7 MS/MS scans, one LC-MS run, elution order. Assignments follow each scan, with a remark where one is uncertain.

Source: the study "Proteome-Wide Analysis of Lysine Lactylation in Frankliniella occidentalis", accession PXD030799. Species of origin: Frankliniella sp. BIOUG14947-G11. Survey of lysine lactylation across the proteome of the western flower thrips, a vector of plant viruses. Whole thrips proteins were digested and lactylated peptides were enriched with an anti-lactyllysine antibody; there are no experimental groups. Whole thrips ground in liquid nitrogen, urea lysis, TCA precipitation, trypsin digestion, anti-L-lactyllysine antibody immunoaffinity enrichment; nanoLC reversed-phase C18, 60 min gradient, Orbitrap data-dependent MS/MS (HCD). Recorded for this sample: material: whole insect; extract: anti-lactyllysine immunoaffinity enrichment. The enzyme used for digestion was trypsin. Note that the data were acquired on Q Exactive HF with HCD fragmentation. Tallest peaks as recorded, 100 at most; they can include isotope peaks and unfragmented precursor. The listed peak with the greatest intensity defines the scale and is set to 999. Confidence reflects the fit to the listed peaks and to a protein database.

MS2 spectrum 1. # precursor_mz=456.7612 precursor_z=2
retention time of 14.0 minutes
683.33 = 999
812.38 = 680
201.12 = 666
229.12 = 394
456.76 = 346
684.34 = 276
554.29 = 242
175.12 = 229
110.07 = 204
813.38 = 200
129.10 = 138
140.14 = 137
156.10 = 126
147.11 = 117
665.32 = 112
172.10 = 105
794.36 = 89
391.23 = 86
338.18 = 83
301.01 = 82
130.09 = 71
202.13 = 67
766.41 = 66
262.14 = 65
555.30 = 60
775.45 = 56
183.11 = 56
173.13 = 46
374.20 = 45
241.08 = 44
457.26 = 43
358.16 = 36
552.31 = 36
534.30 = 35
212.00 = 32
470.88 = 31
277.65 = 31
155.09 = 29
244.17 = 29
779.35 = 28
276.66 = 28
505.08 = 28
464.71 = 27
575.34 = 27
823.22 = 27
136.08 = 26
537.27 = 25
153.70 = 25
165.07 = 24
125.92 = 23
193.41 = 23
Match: HK[+72.0211]LTVDK
P(correct): 40%
Fragment annotation: [(110.07, "H immonium"), (129.10, "y1-H2O"), (130.09, "y1-NH3"), (147.11, "y1"), (262.14, "y2"), (276.66, "b4^2+"), (338.18, "b2"), (456.76, "prec^2+"), (457.26, "prec^2+ 13C"), (534.30, "b4-H2O"), (552.31, "b4"), (575.34, "y5"), (766.41, "b6"), (775.45, "y6")]

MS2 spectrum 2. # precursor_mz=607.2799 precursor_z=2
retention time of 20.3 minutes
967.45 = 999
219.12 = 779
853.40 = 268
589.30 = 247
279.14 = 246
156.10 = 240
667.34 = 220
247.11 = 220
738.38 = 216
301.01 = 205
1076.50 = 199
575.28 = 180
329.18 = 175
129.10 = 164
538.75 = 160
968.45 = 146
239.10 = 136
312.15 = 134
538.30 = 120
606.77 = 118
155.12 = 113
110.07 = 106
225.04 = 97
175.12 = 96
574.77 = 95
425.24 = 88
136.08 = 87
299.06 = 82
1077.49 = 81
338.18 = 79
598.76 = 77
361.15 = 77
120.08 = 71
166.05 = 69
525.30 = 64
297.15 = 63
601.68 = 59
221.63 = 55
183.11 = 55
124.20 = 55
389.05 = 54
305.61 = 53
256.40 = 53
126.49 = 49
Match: M[+15.9949]VNDAEK[+72.0211]YR
P(correct): 90%
Fragment annotation: [(136.08, "Y immonium"), (175.12, "y1"), (183.11, "b2-CH4SO"), (219.12, "a2"), (247.11, "b2"), (297.15, "b3-CH4SO"), (338.18, "y2"), (361.15, "b3"), (538.30, "y3"), (575.28, "prec-CH4SO^2+"), (598.76, "prec-NH3^2+"), (667.34, "y4"), (738.38, "y5"), (853.40, "y6"), (967.45, "y7"), (968.45, "y7 13C")]

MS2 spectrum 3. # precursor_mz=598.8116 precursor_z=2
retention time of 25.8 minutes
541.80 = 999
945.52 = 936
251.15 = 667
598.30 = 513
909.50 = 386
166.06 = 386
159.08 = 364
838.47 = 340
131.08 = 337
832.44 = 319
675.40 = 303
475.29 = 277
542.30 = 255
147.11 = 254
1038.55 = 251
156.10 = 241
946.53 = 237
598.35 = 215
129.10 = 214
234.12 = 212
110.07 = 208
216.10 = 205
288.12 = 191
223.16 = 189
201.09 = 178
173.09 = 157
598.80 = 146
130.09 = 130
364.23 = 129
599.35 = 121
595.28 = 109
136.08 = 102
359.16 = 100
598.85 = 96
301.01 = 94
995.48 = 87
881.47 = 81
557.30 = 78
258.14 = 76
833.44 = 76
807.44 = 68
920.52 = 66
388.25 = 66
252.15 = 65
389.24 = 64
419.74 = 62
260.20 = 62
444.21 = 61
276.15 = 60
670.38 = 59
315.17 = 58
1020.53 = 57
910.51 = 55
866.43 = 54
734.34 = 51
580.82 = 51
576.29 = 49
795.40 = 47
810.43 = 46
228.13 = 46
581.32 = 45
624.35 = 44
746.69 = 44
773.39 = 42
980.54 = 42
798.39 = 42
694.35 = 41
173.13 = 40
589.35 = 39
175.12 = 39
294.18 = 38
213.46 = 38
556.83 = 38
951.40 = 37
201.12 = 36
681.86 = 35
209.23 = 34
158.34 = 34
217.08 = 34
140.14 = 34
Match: SAEAYK[+72.0211]SGAIK
P(correct): 90%
Fragment annotation: [(129.10, "y1-H2O"), (130.09, "y1-NH3"), (131.08, "a2"), (136.08, "Y immonium"), (147.11, "y1"), (159.08, "b2"), (216.10, "int. SGA"), (260.20, "y2"), (288.12, "b3"), (359.16, "b4"), (388.25, "y4"), (419.74, "y7^2+"), (475.29, "y5"), (675.40, "y6"), (838.47, "y7"), (909.50, "y8"), (910.51, "y8 13C"), (1020.53, "y9-H2O"), (1038.55, "y9")]

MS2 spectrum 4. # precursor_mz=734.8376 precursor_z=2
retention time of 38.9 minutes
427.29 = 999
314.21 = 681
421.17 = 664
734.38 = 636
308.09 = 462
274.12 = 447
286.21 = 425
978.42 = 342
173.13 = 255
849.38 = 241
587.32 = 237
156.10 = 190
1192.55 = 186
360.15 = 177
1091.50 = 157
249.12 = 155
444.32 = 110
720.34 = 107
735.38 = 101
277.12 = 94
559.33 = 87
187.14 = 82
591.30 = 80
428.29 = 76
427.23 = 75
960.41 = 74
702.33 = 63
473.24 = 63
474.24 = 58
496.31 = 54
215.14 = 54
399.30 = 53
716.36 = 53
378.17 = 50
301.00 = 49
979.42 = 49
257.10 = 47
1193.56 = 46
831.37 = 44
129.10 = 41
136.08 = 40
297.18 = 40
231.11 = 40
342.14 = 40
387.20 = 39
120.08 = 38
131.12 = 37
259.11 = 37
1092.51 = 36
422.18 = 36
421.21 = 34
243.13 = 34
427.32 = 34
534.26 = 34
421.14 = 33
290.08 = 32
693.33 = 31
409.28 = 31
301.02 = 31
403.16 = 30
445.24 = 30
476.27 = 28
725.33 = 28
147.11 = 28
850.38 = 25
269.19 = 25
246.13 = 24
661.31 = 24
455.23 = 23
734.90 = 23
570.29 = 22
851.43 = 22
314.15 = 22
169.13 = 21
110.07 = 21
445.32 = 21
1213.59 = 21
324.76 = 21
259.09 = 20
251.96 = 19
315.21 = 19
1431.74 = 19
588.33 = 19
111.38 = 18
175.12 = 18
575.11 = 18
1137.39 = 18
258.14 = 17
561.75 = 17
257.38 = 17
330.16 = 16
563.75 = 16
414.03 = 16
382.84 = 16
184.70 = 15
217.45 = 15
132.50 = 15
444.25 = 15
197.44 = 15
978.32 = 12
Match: EFTLEEEDK[+72.0211]EK
P(correct): 90%
Fragment annotation: [(120.08, "F immonium"), (129.10, "y1-H2O"), (147.11, "y1"), (249.12, "a2"), (258.14, "y2-H2O"), (259.11, "b2-H2O"), (277.12, "b2"), (360.15, "b3-H2O"), (378.17, "b3"), (473.24, "b4-H2O"), (476.27, "y3"), (591.30, "y4"), (661.31, "y10-H2O^2+"), (702.33, "y5-H2O"), (720.34, "y5"), (831.37, "y6-H2O"), (849.38, "y6"), (850.38, "y6 13C"), (960.41, "y7-H2O"), (978.42, "y7"), (979.42, "y7 13C"), (1091.50, "y8"), (1092.51, "y8 13C"), (1192.55, "y9"), (1193.56, "y9 13C")]

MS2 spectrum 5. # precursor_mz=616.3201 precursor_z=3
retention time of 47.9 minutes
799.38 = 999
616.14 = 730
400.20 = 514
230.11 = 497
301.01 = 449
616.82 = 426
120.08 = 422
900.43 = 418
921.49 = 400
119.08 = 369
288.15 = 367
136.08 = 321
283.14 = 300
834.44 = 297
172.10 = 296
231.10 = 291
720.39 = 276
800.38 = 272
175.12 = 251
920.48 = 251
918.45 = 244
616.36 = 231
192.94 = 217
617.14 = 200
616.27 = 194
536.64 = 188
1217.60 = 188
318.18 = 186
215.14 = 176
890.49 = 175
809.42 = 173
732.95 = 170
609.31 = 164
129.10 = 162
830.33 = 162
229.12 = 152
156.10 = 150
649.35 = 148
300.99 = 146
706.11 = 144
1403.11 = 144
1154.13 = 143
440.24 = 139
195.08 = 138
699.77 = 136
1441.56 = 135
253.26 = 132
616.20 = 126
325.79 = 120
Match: TEAK[+86.0368]IGFITPFDHQR as its M+1 isotope
P(correct): 40%
Fragment annotation: [(120.08, "F immonium"), (175.12, "y1"), (231.10, "b2"), (318.18, "int. IGF"), (400.20, "y6^2+"), (609.31, "y10^2+"), (799.38, "y6"), (800.38, "y6 13C"), (900.43, "y7"), (1217.60, "y10")]

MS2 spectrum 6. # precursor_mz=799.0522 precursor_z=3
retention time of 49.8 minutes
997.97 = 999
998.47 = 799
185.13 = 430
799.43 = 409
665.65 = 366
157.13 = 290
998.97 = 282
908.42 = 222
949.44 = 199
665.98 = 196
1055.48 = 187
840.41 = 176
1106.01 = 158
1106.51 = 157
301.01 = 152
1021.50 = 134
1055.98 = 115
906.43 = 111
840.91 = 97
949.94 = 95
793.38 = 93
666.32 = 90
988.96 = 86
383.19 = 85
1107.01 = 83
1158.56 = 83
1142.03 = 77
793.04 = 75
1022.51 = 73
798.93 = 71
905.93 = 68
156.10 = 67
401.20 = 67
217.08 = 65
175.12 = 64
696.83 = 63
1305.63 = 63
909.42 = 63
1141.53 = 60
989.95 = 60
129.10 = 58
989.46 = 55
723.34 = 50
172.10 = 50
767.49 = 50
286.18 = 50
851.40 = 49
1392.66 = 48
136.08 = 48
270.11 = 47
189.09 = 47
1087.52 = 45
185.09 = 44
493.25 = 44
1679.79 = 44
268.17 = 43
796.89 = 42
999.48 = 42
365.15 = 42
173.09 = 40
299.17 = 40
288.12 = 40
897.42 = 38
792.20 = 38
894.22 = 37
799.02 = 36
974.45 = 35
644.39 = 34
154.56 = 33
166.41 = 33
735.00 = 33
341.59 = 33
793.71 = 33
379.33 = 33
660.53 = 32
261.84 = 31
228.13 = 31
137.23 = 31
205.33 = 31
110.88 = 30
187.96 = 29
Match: LATDPSMSK[+72.0211]SFHLGQTEFNGR
P(correct): 90%
Fragment annotation: [(157.13, "a2"), (173.09, "int. AT"), (175.12, "y1"), (185.09, "int. PS"), (185.13, "b2"), (189.09, "int. TD-CO"), (217.08, "int. TD"), (268.17, "b3-H2O"), (270.11, "int. ATD-H2O"), (286.18, "b3"), (288.12, "int. ATD"), (299.17, "int. LGQ"), (383.19, "b4-H2O"), (401.20, "b4"), (493.25, "y4"), (696.83, "y12^2+"), (723.34, "y6"), (793.04, "prec-H2O^3+"), (793.38, "prec-H2O^3+ 13C"), (793.71, "prec-H2O^3+ 13C2"), (796.89, "y13^2+"), (840.41, "y14^2+"), (840.91, "y14^2+ 13C"), (851.40, "y7"), (897.42, "y15-NH3^2+"), (905.93, "y15^2+"), (906.43, "y15^2+ 13C"), (908.42, "y8"), (909.42, "y8 13C"), (949.44, "y16^2+"), (949.94, "y16^2+ 13C"), (988.96, "y17-H2O^2+"), (989.46, "y17-H2O^2+ 13C"), (997.97, "y17^2+"), (998.47, "y17^2+ 13C"), (998.97, "y17^2+ 13C2"), (999.48, "y17^2+ 13C3"), (1021.50, "y9"), (1022.51, "y9 13C"), (1055.48, "y18^2+"), (1055.98, "y18^2+ 13C"), (1106.01, "y19^2+"), (1106.51, "y19^2+ 13C"), (1107.01, "y19^2+ 13C2"), (1141.53, "y20^2+"), (1142.03, "y20^2+ 13C"), (1158.56, "y10"), (1305.63, "y11"), (1392.66, "y12"), (1679.79, "y14")]

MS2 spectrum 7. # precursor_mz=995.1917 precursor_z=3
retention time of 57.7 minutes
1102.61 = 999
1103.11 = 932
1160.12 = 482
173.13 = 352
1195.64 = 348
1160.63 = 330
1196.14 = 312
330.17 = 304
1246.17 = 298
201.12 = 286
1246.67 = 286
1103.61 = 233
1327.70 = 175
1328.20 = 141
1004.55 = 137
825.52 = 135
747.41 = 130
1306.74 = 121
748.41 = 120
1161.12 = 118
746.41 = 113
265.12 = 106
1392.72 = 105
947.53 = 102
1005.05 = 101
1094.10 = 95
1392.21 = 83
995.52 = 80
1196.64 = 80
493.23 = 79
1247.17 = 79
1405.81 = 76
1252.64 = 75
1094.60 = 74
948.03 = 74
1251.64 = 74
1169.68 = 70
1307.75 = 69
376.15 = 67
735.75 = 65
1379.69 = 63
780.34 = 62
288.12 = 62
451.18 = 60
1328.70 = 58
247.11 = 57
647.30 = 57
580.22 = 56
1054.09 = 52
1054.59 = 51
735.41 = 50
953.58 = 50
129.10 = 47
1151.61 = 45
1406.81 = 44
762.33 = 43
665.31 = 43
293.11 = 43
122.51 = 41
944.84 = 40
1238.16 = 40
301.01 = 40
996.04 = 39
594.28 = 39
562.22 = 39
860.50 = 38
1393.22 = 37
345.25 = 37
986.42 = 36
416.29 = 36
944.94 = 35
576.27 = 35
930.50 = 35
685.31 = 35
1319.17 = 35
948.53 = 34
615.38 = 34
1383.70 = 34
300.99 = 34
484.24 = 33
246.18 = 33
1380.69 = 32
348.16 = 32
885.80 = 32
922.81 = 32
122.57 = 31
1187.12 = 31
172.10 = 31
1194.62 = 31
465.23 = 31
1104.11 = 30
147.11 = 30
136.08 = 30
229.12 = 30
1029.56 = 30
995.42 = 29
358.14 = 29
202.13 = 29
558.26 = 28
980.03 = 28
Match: TVEYTADPVN[+0.9840]GFNAVVHK[+86.0368]QPLQAAVVK as its M+1 isotope
P(correct): 70%
Could also be: TVEYTADPVNGFN[+0.9840]AVVHK[+86.0368]QPLQAAVVK as its M+1 isotope (confidence 15%)
Fragment annotation (top candidate): [(129.10, "y1-H2O"), (136.08, "Y immonium"), (147.11, "y1"), (173.13, "y3^2+"), (201.12, "b2"), (202.13, "b2 13C"), (246.18, "y2"), (288.12, "int. TAD"), (330.17, "b3"), (345.25, "y3"), (416.29, "y4"), (451.18, "int. YTAD"), (465.23, "a4"), (493.23, "b4"), (576.27, "b5-H2O"), (594.28, "b5"), (615.38, "y6"), (647.30, "b6-H2O"), (665.31, "b6"), (762.33, "b7-H2O"), (780.34, "b7"), (825.52, "y8"), (953.58, "y9")]